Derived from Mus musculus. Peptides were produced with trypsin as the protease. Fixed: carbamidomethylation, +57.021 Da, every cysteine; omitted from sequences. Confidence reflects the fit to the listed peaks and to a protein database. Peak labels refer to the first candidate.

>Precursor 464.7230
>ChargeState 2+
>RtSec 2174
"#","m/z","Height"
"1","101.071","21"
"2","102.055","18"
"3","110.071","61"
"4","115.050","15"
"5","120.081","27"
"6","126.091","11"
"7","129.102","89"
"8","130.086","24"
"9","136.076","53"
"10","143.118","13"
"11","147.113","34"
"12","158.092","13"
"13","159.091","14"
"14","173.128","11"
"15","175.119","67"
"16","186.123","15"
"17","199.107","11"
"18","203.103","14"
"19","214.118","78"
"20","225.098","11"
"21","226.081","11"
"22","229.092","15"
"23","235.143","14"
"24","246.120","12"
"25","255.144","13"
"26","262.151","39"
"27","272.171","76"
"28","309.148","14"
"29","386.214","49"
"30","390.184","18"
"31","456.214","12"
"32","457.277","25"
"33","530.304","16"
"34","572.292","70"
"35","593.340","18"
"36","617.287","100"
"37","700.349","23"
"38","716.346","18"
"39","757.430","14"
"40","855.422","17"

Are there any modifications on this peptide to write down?
No reportable modification.

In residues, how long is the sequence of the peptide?
8 residues.

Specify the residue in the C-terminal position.
The residue is arginine (R).

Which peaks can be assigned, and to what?
ion	m/z
y1	175.119
y2	272.171
y3	386.214
y4	572.292
y5	700.349
b2	115.050
b3	229.092
y1-NH3	158.092
y2-NH3	255.144
Imm-Q	101.071
Imm-W	159.091

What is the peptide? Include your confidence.
GGNQWNPR
Confidence: 0.99
Could also be: none

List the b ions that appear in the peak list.
b2 and b3.

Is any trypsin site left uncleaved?
No missed sites.

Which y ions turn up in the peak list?
y1, y2, y3, y4 and y5.